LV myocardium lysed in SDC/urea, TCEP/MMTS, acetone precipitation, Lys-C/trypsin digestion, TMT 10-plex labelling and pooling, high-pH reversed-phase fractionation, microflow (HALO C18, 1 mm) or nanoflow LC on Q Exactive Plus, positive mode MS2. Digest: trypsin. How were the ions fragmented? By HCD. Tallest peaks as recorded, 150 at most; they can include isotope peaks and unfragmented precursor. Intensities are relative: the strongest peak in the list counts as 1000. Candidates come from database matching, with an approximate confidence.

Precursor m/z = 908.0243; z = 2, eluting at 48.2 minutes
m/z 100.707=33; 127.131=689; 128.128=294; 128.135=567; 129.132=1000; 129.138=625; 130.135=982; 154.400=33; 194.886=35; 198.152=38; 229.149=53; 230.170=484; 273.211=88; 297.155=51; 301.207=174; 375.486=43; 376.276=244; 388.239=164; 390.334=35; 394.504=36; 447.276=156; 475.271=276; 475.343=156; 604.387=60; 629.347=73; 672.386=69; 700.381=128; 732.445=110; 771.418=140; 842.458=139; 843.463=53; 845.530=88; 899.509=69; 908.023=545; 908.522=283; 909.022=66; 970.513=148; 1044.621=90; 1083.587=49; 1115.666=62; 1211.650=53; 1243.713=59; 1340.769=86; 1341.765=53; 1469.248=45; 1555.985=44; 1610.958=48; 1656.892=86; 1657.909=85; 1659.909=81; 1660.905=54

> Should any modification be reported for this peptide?
Yes, the peptide has a TMT 6/10/11-plex tag on the N-terminus and a TMT 6/10/11-plex tag on K14.

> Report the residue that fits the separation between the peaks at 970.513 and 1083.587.
The interval measures 113.074 and matches leucine or isoleucine (L/I), residue mass 113.084.

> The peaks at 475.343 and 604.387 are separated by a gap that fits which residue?
Taking the difference yields 129.044, in agreement with glutamate (E), residue mass 129.043.

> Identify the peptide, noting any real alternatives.
[+229.1629]-ASSPGAAAQIQEVK[+229.1629]
Certainty: very high

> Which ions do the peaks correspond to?
127.131 -> reporter, 128.128 -> reporter, 128.135 -> reporter, 129.132 -> reporter, 129.138 -> reporter, 130.135 -> reporter, 230.170 -> cleaved tag, 273.211 -> a1, 297.155 -> internal PGAA, 301.207 -> b1, 376.276 -> y1, 388.239 -> b2, 447.276 -> a3, 475.271 -> b3, 475.343 -> y2, 604.387 -> y3, 629.347 -> b5, 672.386 -> a6, 700.381 -> b6, 732.445 -> y4, 771.418 -> b7, 842.458 -> b8, 843.463 -> b8 isotope, 845.530 -> y5, 899.509 -> parent-NH3++, 908.023 -> parent++, 908.522 -> parent++ isotope, 909.022 -> parent++ 2nd isotope, 970.513 -> b9, 1044.621 -> y7, 1083.587 -> b10, 1115.666 -> y8, 1211.650 -> b11, 1243.713 -> y10, 1340.769 -> y11, 1341.765 -> y11 isotope

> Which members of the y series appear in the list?
y1, y2, y3, y4, y5, y7, y8, y10 and y11.

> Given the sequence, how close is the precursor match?
The calculated value is m/z 908.0225, and the resulting error is +2.0 ppm.

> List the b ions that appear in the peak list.
b1, b2, b3, b5, b6, b7, b8, b9, b10 and b11.